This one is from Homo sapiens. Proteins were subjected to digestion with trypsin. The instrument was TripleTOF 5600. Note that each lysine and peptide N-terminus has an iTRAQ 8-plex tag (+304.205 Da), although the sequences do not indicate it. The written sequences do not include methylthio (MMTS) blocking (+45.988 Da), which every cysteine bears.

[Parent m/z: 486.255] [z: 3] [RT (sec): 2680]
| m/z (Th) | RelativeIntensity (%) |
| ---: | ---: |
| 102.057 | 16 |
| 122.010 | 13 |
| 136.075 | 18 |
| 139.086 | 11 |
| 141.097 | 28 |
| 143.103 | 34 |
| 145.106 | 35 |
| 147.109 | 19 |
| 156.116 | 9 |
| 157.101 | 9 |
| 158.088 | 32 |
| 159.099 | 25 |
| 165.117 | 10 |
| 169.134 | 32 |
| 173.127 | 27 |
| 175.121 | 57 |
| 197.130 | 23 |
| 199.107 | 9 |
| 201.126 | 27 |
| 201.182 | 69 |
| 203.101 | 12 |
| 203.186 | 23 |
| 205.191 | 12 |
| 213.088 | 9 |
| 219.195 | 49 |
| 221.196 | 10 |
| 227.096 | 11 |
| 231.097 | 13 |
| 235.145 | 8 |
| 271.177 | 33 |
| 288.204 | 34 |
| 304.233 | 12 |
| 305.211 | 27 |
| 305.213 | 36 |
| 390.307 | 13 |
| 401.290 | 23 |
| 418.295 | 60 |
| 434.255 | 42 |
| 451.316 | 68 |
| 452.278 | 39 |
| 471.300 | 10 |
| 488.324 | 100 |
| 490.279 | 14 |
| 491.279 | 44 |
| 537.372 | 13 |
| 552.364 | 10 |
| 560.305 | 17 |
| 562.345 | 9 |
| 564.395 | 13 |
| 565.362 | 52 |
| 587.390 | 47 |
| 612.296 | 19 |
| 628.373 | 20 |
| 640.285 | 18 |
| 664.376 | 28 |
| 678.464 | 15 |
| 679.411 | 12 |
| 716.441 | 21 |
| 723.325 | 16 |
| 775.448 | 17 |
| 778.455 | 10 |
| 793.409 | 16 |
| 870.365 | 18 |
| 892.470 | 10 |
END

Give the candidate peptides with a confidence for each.
* EGCTEVSLLR | 0.99

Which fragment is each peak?
* 175.121 = y1
* 271.177 = y2-NH3
* 288.204 = y2
* 305.213 = tag ion
* 401.290 = y3
* 434.255 = b1
* 471.300 = y4-NH3
* 488.324 = y4
* 491.279 = b2
* 587.390 = y5
* 640.285 = b3
* 716.441 = y6
* 723.325 = b4-H2O
* 870.365 = b5

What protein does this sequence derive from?
Heterogeneous nuclear ribonucleoprotein U-like protein 2 (HNRNPUL2, Q1KMD3), residues 306 to 315.

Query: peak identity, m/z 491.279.
The peak at m/z 491.279 is b2: the first 2 residues (EG), charge 1+.